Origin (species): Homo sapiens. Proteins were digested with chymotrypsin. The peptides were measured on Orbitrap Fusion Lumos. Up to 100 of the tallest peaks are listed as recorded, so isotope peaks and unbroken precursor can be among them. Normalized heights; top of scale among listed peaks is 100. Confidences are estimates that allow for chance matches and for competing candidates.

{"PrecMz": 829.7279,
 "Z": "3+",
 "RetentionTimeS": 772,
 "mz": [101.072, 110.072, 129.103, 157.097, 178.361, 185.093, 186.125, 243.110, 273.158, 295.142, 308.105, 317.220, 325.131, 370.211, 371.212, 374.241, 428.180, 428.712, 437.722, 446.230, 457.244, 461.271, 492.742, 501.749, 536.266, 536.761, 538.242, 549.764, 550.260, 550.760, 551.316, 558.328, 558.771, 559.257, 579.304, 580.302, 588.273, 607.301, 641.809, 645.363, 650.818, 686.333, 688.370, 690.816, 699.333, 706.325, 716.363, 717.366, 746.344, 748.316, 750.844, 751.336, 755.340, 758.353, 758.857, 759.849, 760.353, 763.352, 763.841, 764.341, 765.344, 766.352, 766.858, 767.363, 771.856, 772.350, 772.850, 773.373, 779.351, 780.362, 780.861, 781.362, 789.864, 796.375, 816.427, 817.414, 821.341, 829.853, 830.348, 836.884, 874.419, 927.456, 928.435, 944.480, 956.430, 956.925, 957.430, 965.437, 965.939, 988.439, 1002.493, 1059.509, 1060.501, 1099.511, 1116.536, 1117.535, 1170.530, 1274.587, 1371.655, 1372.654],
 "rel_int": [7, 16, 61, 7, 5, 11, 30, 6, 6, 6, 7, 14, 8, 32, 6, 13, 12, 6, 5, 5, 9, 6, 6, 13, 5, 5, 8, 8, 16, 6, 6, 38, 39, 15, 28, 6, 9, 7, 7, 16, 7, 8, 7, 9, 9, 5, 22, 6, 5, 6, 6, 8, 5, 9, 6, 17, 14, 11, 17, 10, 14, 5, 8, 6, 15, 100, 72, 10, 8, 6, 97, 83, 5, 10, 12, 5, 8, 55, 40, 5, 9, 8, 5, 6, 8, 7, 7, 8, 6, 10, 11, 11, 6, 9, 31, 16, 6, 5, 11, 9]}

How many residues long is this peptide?
Residues: 25.

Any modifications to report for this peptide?
No reportable modification.

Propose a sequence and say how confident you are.
KGGQAHHGTQNPSQDQGNSPSGKGL, probability 99%

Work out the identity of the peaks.
mz,ion
101.072,Imm-Q
110.072,Imm-H
157.097,int. PS-28
185.093,int. PS
186.125,b2
243.110,int. QN
273.158,int. SGK
317.220,y3
370.211,int. PSGK
371.212,int. PSGK+i
374.241,y4
428.180,int. PSQD
428.712,b9-18(2+)
437.722,b9(2+)
461.271,y5
492.742,b10-18(2+)
501.749,b10(2+)
549.764,b11-18(2+)
550.260,b11-17(2+)
550.760,b11-17(2+)+i
558.328,y6
558.771,b11(2+)
579.304,b6
580.302,b6+i
607.301,b12(2+)
641.809,b13-18(2+)
645.363,y7
650.818,b13(2+)
686.333,y14(2+)
688.370,a7
699.333,b7-17
706.325,b14-17(2+)
716.363,b7
717.366,b7+i
763.352,b15-18(2+)
763.841,b15-17(2+)
764.341,b15-17(2+)+i
772.350,b15(2+)
772.850,b15(2+)+i
773.373,b8
816.427,y9
874.419,b9
927.456,y10-17
944.480,y10
956.430,b19-18(2+)
956.925,b19-18(2+)+i
957.430,b19-18(2+)+2i
965.437,b19(2+)
965.939,b19(2+)+i
1002.493,b10
1059.509,y11
1099.511,b11-17
1116.536,b11
1117.535,b11+i
1170.530,y12-17
1274.587,y13
1371.655,y14
1372.654,y14+i

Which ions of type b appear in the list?
b2, b6, b7, b8, b9, b10, b11, b12, b13, b15 and b19.